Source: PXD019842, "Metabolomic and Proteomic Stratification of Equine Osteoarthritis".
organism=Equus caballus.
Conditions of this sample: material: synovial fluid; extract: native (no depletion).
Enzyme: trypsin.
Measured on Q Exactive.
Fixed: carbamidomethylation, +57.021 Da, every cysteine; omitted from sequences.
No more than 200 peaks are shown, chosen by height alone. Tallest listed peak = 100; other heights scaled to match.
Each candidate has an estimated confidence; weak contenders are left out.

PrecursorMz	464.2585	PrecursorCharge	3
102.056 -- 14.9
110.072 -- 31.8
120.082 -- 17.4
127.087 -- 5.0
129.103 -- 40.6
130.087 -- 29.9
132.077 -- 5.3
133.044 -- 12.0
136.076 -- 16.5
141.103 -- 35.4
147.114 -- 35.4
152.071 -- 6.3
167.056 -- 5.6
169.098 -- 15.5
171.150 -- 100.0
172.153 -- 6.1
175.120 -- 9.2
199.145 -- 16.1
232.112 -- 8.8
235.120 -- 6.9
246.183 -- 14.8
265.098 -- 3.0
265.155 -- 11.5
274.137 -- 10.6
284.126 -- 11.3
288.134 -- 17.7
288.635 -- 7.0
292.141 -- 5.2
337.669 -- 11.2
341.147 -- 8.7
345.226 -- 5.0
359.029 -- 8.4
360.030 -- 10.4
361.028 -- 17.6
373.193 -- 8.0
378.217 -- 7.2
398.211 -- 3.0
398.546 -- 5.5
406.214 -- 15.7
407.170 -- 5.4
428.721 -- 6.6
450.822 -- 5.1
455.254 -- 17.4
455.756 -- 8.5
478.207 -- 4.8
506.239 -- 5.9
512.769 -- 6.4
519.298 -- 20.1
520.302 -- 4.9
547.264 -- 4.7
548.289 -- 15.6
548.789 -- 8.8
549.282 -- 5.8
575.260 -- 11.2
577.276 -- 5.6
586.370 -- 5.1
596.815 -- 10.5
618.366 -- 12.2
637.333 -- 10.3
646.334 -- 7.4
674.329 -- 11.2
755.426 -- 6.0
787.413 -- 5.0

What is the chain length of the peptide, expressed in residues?
It contains 13 residues.

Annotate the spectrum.
147.114 = y1; 246.183 = y2; 406.214 = y3; 519.298 = y4; 618.366 = y5; 755.426 = y6; 378.217 = y6^2; 455.254 = y8^2; 512.769 = y9^2; 548.289 = y10^2; 596.815 = y11^2; 398.211 = y11^3; 199.145 = b2; 129.103 = y1-18; 130.087 = y1-17; 171.150 = a2; 141.103 = int(PA-28); 169.098 = int(PA); 235.120 = int(PH); 284.126 = int(PAD); 292.141 = int(GPH); 341.147 = int(PADG); 373.193 = int(VIC); 407.170 = int(DGPH); 575.260 = int(PADGPH); 110.072 = imm. H; 133.044 = imm. C(cam); 172.153 = a2 M+1; 455.756 = y8^2 M+1; 520.302 = y4 M+1; 548.789 = y10^2 M+1

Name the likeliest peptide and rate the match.
VVPADGPHVICVK 99%